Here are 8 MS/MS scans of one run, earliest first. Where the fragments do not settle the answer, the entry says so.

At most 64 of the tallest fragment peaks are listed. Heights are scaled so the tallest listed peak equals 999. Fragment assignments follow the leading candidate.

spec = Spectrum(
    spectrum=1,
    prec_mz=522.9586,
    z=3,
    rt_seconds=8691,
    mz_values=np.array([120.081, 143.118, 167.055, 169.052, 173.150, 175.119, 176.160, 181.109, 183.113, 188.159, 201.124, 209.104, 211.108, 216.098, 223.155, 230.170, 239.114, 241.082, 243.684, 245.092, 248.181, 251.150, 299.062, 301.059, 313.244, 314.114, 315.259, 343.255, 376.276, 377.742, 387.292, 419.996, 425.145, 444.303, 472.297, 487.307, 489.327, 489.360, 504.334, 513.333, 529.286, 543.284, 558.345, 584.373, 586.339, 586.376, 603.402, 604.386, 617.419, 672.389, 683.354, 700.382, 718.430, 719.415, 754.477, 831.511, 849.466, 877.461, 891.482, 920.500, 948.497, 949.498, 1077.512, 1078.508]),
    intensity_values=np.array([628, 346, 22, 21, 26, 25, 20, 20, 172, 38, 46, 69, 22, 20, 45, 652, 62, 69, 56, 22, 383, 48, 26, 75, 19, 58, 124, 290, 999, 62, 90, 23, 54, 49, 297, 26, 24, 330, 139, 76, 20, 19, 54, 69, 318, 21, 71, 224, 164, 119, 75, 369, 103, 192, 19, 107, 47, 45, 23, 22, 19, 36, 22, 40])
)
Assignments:
| m/z | ion |
|---|---|
| 376.276 | y1 |
| 230.170 | cleaved tag |
| 120.081 | immonium F |
| 700.382 | b4 |
| 489.360 | y2 |
| 586.339 | b3 |
| 472.297 | b2 |
| 343.255 | b1 |
| 604.386 | y3 |
| 719.415 | y4 |
| 315.259 | a1 |
| 672.389 | a4 |
| 683.354 | b4-17 |
| 558.345 | a3 |
| 444.303 | a2 |
| 1078.508 | b7 13C |
| 1077.512 | b7 |
| 586.376 | y3-18 |
Peptide call: (+229.16)-LENNFDDIK(+229.16) as its M+1 isotope
Reliability: 0.99
PTMs: a TMT 6/10/11-plex tag on the N-terminus and a TMT 6/10/11-plex tag on K9; Share of listed intensity explained: 62%; Cleavages seen: 8 of 8; Protein match: Dihydropyrimidine dehydrogenase [NADP(+)] (DPYD, Q12882); Neutral mass: 1565.854 Da (M+1 peak)

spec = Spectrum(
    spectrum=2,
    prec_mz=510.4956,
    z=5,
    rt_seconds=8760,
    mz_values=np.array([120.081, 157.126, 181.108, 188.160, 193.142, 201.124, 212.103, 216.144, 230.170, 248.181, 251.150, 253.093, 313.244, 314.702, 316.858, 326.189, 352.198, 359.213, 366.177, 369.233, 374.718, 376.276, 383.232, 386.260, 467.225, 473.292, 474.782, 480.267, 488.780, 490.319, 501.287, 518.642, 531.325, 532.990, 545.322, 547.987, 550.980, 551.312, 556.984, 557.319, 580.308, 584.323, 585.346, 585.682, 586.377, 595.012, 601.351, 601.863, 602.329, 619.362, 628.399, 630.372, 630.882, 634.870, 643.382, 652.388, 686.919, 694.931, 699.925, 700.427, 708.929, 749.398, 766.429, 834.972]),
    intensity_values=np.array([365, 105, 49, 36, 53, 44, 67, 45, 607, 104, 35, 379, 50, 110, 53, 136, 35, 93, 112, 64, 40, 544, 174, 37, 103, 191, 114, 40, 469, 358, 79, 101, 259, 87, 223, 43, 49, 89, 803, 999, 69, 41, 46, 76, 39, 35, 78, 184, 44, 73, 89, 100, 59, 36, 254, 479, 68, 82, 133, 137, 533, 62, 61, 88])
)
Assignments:
| m/z | ion |
|---|---|
| 557.319 | b12^3 13C |
| 556.984 | b12^3 |
| 230.170 | cleaved tag |
| 376.276 | y1 |
| 708.929 | b10^2 |
| 652.388 | b9^2 |
| 488.780 | b6^2 |
| 253.093 | internal HD |
| 120.081 | immonium F |
| 490.319 | y2 |
| 643.382 | b9-18^2 |
| 545.322 | b7^2 |
| 473.292 | y2-17 |
| 601.863 | b8^2 |
| 383.232 | b4^2 |
| 700.427 | b10-18^2 13C |
| 326.189 | b6^3 |
| 699.925 | b10-18^2 |
| 366.177 | internal LHD |
| 314.702 | b3^2 |
| 467.225 | internal TLHD |
| 518.642 | b11^3 |
| 359.213 | b1 |
| 628.399 | b3 |
| 834.972 | b12^2 |
| 601.351 | y3-18 |
| 619.362 | y3 |
| 212.103 | internal PN |
| 749.398 | y4-17 |
| 766.429 | y4 |
| 602.329 | y3-17 |
| 480.267 | b6-17^2 |
| 374.718 | b4-17^2 |
| 251.150 | internal LH |
| 352.198 | internal TLH |
Peptide call: (+229.16)-EIRHPNIITLHDIFENK(+229.16) as its M+1 isotope
Reliability: 0.99
PTMs: a TMT 6/10/11-plex tag on the N-terminus and a TMT 6/10/11-plex tag on K17; Share of listed intensity explained: 80%; Cleavages seen: 14 of 16; Protein match: Death-associated protein kinase 3 (DAPK3, O43293); Neutral mass: 2547.442 Da (M+1 peak)

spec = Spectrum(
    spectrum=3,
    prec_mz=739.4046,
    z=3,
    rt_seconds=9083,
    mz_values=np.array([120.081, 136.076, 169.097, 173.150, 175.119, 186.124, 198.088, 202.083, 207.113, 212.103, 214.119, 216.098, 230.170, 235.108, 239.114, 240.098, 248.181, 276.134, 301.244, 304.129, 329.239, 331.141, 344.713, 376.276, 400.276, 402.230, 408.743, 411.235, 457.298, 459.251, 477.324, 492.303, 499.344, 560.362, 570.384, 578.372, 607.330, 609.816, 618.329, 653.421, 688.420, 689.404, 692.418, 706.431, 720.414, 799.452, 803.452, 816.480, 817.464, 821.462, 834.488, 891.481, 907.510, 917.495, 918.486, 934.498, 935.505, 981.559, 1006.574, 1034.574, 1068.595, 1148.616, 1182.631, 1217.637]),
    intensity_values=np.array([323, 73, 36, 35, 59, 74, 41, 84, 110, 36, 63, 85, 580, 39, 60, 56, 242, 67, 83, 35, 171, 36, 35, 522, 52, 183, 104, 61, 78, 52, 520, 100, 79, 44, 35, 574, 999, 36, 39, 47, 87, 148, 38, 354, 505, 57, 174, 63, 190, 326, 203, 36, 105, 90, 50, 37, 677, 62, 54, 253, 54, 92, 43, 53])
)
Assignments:
| m/z | ion |
|---|---|
| 607.330 | b3 |
| 935.505 | b6 |
| 230.170 | cleaved tag |
| 578.372 | y3 |
| 376.276 | y1 |
| 477.324 | y2 |
| 720.414 | b4 |
| 706.431 | y4 |
| 821.462 | b5 |
| 120.081 | immonium F |
| 1034.574 | b7 |
| 834.488 | y5 |
| 817.464 | y5-17 |
| 803.452 | b5-18 |
| 329.239 | b1 |
| 689.404 | y4-17 |
| 207.113 | internal SF-28 |
| 907.510 | a6 |
| 408.743 | y5-18^2 |
| 492.303 | b2 |
| 1148.616 | b8 |
| 917.495 | b6-18 |
| 688.420 | y4-18 |
| 216.098 | internal TN |
| 202.083 | internal NS |
| 301.244 | a1 |
| 186.124 | internal NV-28 |
| 136.076 | immonium Y |
| 276.134 | internal FQ |
| 214.119 | internal NV |
| 816.480 | y5-18 |
| 981.559 | y6 |
| 1068.595 | y7 |
| 1006.574 | a7 |
| 1217.637 | b9-18 |
| 918.486 | b6-17 |
| 560.362 | y3-18 |
| 1182.631 | y8 |
| 198.088 | internal TN-18 |
| 235.108 | internal SF |
| 692.418 | a4 |
| 344.713 | y4-18^2 |
Peptide call: (+229.16)-VYDITNVNSFQQTTK(+229.16)
Reliability: 0.99
PTMs: a TMT 6/10/11-plex tag on the N-terminus and a TMT 6/10/11-plex tag on K15; Share of listed intensity explained: 86%; Cleavages seen: 14 of 14; Neutral mass: 2215.192 Da

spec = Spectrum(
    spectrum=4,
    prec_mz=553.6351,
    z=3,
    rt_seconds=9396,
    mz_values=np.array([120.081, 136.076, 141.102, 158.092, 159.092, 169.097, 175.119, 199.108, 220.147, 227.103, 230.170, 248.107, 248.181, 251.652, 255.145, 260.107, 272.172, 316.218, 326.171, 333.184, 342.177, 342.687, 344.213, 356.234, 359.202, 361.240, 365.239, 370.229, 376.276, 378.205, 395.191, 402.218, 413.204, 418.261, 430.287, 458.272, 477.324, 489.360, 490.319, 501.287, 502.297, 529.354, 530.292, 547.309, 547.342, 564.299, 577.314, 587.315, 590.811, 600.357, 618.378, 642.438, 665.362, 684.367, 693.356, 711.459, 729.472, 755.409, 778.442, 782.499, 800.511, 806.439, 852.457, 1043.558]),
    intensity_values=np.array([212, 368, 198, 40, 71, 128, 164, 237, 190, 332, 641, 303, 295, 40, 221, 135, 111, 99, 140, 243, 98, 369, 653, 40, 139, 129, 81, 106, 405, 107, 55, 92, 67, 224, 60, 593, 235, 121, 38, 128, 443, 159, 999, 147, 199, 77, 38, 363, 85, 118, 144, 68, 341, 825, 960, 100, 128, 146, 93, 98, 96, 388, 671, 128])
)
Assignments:
| m/z | ion |
|---|---|
| 530.292 | b2 |
| 693.356 | b3 |
| 684.367 | y6 |
| 852.457 | y8 |
| 344.213 | b1 |
| 230.170 | cleaved tag |
| 458.272 | y4 |
| 502.297 | a2 |
| 806.439 | b4 |
| 342.687 | y6^2 |
| 136.076 | immonium Y |
| 587.315 | y5 |
| 665.362 | a3 |
| 227.103 | internal PE |
| 199.108 | internal PE-28 |
| 255.145 | y2-17 |
| 141.102 | internal PA-28 |
| 175.119 | y1 |
| 755.409 | y7 |
| 326.171 | internal PEV |
| 359.202 | y3 |
| 169.097 | internal PA |
| 272.172 | y2 |
| 378.205 | y7^2 |
| 316.218 | a1 |
| 342.177 | y3-17 |
| 778.442 | a4 |
| 159.092 | immonium W |
| 413.204 | internal PEVS |
| 395.191 | internal PAPE |
| 158.092 | y1-17 |
Peptide call: (+229.16)-NWYLPAPEVSPR as its M+1 isotope
Reliability: 0.99
PTMs: a TMT 6/10/11-plex tag on the N-terminus; Share of listed intensity explained: 68%; Cleavages seen: 11 of 11; Protein match: Endoplasmic reticulum metallopeptidase 1 (ERMP1, Q7Z2K6); Neutral mass: 1657.883 Da (M+1 peak)

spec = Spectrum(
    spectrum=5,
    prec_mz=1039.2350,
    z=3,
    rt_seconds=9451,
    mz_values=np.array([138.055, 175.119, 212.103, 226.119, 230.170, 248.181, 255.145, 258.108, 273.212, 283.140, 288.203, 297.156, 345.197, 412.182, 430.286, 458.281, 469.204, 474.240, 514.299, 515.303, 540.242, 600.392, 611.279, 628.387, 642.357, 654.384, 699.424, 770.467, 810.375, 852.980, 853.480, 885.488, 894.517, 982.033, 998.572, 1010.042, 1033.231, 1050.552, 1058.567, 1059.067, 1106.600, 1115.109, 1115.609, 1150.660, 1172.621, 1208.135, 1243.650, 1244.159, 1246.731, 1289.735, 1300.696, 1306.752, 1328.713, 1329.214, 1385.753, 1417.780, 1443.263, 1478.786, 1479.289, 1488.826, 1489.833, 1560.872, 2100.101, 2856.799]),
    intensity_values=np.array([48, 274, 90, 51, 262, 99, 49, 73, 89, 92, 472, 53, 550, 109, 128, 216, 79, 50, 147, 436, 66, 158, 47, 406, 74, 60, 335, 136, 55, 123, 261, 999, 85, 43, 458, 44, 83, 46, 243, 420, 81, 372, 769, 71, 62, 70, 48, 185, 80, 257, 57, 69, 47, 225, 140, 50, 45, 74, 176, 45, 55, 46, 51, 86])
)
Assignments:
| m/z | ion |
|---|---|
| 885.488 | b7 |
| 1115.609 | y22^2 13C |
| 345.197 | b1 |
| 288.203 | y2 |
| 998.572 | b8 |
| 515.303 | b3 |
| 1059.067 | y21^2 13C |
| 628.387 | b4 |
| 1115.109 | y22^2 |
| 699.424 | b5 |
| 175.119 | y1 |
| 230.170 | cleaved tag |
| 853.480 | y16^2 13C |
| 1289.735 | y11-17 |
| 1058.567 | y21^2 |
| 1329.214 | y27^2 13C |
| 458.281 | b2 |
| 1244.159 | y25^2 13C |
| 600.392 | a4 |
| 514.299 | y4 |
| 770.467 | b6 |
| 430.286 | a2 |
| 852.980 | y16^2 |
| 412.182 | internal PGGAE |
| 283.140 | internal PGGA |
| 212.103 | internal PGG |
| 894.517 | y7-17 |
| 1106.600 | y22-17^2 |
| 469.204 | internal PGGAEG |
| 642.357 | y5 |
| 258.108 | internal AAD |
| 1208.135 | y24^2 |
| 1306.752 | y11 |
| 1172.621 | y23^2 |
| 1300.696 | b25^2 |
| 1489.833 | y13-17 13C |
| 297.156 | internal AQP |
| 226.119 | internal QP |
| 1417.780 | y12-17 |
| 1243.650 | y25^2 |
| 1328.713 | y27^2 |
| 1488.826 | y13-17 |
| 1010.042 | y20^2 |
Peptide call: (+229.16)-DLGLAADLPGGAEGAAAQPQAVLRQPELR as its M+2 isotope
Reliability: 0.99
PTMs: a TMT 6/10/11-plex tag on the N-terminus; Share of listed intensity explained: 86%; Cleavages seen: 15 of 28; Protein match: Solute carrier family 38 member 10 (SLC38A10, Q9HBR0); Neutral mass: 3114.683 Da (M+2 peak)

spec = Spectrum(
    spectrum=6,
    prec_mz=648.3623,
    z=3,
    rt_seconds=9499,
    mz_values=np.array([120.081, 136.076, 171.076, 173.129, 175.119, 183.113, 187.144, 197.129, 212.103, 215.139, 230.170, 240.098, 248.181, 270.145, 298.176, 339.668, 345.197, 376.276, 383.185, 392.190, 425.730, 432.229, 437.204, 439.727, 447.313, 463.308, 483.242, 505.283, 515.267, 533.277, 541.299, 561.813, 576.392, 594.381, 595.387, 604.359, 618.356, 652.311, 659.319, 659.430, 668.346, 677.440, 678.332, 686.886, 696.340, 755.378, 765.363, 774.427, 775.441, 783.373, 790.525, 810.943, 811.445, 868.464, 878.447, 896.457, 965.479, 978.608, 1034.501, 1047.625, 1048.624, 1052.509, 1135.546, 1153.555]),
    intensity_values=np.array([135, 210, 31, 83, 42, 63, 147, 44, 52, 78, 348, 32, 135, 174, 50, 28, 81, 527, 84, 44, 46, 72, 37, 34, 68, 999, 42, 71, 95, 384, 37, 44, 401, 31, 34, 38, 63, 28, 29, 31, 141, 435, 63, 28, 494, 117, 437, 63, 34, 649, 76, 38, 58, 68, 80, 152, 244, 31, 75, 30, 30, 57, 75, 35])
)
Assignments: no ion series assigned
Peptide call: no reliable match
Neutral mass: 1942.065 Da

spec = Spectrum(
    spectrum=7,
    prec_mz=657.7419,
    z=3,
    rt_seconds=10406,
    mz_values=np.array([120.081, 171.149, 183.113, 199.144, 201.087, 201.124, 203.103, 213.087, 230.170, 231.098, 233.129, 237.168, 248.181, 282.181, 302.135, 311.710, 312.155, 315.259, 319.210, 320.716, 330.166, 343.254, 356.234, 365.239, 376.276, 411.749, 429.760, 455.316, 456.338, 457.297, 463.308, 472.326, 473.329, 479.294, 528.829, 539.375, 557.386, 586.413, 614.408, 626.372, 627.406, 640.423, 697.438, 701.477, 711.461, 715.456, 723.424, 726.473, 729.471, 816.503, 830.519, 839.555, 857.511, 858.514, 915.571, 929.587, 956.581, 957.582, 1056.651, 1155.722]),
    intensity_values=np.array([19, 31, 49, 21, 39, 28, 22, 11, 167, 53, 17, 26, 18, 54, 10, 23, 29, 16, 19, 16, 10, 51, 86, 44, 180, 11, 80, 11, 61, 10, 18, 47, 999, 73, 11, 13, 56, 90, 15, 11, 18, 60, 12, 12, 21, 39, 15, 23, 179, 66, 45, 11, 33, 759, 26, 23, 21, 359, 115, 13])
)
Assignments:
| m/z | ion |
|---|---|
| 473.329 | y2 |
| 858.514 | b6 |
| 957.582 | b7 |
| 376.276 | y1 |
| 729.471 | b5 |
| 230.170 | cleaved tag |
| 1056.651 | b8 |
| 586.413 | y3 |
| 816.503 | y5 |
| 456.338 | b2 |
| 640.423 | b4-18 |
| 557.386 | b3 |
| 231.098 | internal TE |
| 343.254 | b1 |
| 183.113 | internal VT-18 |
| 830.519 | a6 |
| 201.087 | internal AE |
| 715.456 | y4 |
| 171.149 | internal VV-28 |
| 312.155 | internal VTE-18 |
| 201.124 | internal VT |
| 915.571 | y6 |
| 237.168 | y2^2 |
| 929.587 | a7 |
| 203.103 | internal TT |
| 711.461 | b5-18 |
| 199.144 | internal VV |
| 315.259 | a1 |
| 1155.722 | b9 |
| 539.375 | b3-18 |
| 701.477 | a5 |
| 213.087 | internal TE-18 |
| 455.316 | y2-18 |
| 330.166 | internal VTE |
| 302.135 | internal TAE |
Peptide call: (+229.16)-LLTTAEVVVTEIPK(+229.16)
Reliability: 0.99
PTMs: a TMT 6/10/11-plex tag on the N-terminus and a TMT 6/10/11-plex tag on K14; Share of listed intensity explained: 84%; Cleavages seen: 12 of 13; Protein match: 60 kDa heat shock protein, mitochondrial (HSPD1, P10809); Neutral mass: 1970.204 Da

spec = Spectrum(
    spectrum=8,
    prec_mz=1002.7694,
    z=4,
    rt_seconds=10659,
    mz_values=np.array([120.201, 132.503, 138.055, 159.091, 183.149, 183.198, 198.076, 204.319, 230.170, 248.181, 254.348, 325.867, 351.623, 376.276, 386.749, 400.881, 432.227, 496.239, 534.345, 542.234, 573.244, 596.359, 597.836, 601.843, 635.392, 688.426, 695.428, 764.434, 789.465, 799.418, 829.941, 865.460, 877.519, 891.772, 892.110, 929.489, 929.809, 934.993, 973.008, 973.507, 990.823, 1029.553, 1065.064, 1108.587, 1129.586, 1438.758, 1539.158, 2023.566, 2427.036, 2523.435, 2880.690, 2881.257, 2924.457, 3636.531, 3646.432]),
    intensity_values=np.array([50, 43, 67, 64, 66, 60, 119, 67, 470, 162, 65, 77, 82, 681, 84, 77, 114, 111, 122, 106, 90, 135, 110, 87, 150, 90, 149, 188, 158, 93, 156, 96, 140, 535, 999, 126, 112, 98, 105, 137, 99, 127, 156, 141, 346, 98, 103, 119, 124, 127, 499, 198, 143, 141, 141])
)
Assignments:
| m/z | ion |
|---|---|
| 892.110 | b22^3 13C |
| 376.276 | y1 |
| 891.772 | b22^3 |
| 230.170 | cleaved tag |
| 1129.586 | b19^2 |
| 764.434 | y5 |
| 1065.064 | b18^2 |
| 829.941 | b13^2 |
| 635.392 | y4 |
| 1108.587 | y8 |
| 877.519 | y6 |
| 973.507 | b16^2 13C |
| 1029.553 | b17^2 |
| 929.489 | b15^2 |
| 534.345 | y3 |
| 432.227 | b2 |
| 973.008 | b16^2 |
| 865.460 | b14^2 |
Peptide call: (+229.16)-SDLSELREVSLAEAQSLAEHYDILC(+57.02)AIETSAK(+229.16) as its M+1 isotope
Reliability: 0.90
PTMs: a TMT 6/10/11-plex tag on the N-terminus, carbamidomethylation on C25 and a TMT 6/10/11-plex tag on K32; Share of listed intensity explained: 53%; Cleavages seen: 15 of 31; Protein match: Ras-related protein Rab-43 (RAB43, Q86YS6); Neutral mass: 4007.048 Da (M+1 peak)

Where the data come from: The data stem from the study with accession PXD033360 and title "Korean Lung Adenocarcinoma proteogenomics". Species: Homo sapiens. Proteogenomic study of lung adenocarcinoma in never-smokers lacking EGFR and ALK alterations, integrating genome, transcriptome and TMT-based proteome and phosphoproteome of tumors and adjacent normal tissue. Tumors were classified into proliferation, immune, angiogenesis and metabolism subgroups with distinct outcomes. Each run is one high-pH fraction of a TMT 10-plex set mixing several patients' samples. Conditions of this sample: material: lung tissue; clinical group: never-smoker lung adenocarcinoma without EGFR or ALK alteration; extract: tryptic peptides, high-pH reversed-phase fraction, global proteome; fraction: 9. Proteins were cut into peptides with trypsin. Which instrument and fragmentation? Q Exactive and HCD.